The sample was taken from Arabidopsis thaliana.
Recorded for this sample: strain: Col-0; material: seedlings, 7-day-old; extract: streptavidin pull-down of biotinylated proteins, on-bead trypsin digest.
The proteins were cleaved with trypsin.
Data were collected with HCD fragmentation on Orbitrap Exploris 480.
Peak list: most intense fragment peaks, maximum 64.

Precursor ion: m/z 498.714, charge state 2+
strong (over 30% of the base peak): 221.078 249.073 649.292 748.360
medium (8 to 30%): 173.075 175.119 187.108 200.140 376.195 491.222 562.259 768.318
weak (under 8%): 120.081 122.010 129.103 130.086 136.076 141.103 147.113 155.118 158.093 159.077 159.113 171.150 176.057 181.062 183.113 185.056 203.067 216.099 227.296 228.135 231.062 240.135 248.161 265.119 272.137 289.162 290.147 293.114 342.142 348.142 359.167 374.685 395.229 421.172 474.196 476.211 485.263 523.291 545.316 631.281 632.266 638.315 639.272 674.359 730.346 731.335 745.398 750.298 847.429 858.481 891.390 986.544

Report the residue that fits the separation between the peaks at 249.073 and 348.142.
A residue mass of 99.068, that of valine (V), matches the observed gap of 99.069.

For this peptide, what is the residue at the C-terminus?
Arginine (R)

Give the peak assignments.
a2 221.08, y6 649.29, y7 748.36, b2 249.07, y5 562.26, y3 376.20, y4 491.22, y1 175.12, VS internal 187.11, VS-CO internal 159.11, y7-H2O 730.35, y7-NH3 731.34, a1 122.01, y6-NH3 632.27, y6-H2O 631.28, b3 348.14, DS internal 203.07, y3-NH3 359.17, SA internal 159.08, DS-H2O internal 185.06, y2-NH3 272.14, y1-NH3 158.09, y4-NH3 474.20, b2-H2O 231.06, y8 847.43, y2 289.16, y7++ 374.69

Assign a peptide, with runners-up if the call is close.
C(mmts)VVSADSNR, probability 0.99

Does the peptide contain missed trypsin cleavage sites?
None present.

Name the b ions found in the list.
b2 and b3.

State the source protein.
Mannosylglycoprotein endo-beta-mannosidase (EBM, Q75W54), residues 851 to 859.

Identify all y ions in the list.
y1, y2, y3, y4, y5, y6, y7 and y8.